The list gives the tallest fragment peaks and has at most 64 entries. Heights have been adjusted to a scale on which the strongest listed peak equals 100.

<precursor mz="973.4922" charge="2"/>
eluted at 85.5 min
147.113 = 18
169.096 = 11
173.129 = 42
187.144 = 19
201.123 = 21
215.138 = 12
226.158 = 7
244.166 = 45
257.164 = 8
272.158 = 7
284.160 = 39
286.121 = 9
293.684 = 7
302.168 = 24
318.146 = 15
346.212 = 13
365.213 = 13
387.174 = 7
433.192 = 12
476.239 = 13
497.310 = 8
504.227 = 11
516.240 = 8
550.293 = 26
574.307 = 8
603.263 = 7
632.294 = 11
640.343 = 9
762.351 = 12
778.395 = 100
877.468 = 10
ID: SITIGFDSTFVPMGFAQK
Confidence: 0.90
Runners-up: nothing close
Modifications: none
Chemical formula: C90H136N20O26S
Calculated monoisotopic mass: 1944.9655 Da
Precursor error: +2.2 ppm
Organism: Streptococcus pneumoniae
Neutral mass: 1944.970 Da
Residues whose order the peaks leave open: S1-I2, I4-F10, P12-M13, G14-F15, A16-Q17
Interpreted peaks:
147.113  y1
346.212  y3
550.293  y5
778.395  y7
877.468  y8
201.123  b2
302.168  b3
257.164  y2-H2O
284.160  b3-H2O
173.129  a2
187.144  int IT-CO
215.138  int IT
286.121  int PMG
433.192  int PMGF
504.227  int PMGFA

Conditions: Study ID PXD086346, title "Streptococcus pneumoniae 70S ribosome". Species: Streptococcus pneumoniae TIGR4. Conditions of this sample: strain: TIGR4; material: purified 70S ribosome; extract: in-gel trypsin digest, three gel slices. Digested with trypsin. The instrument was Q Exactive HF.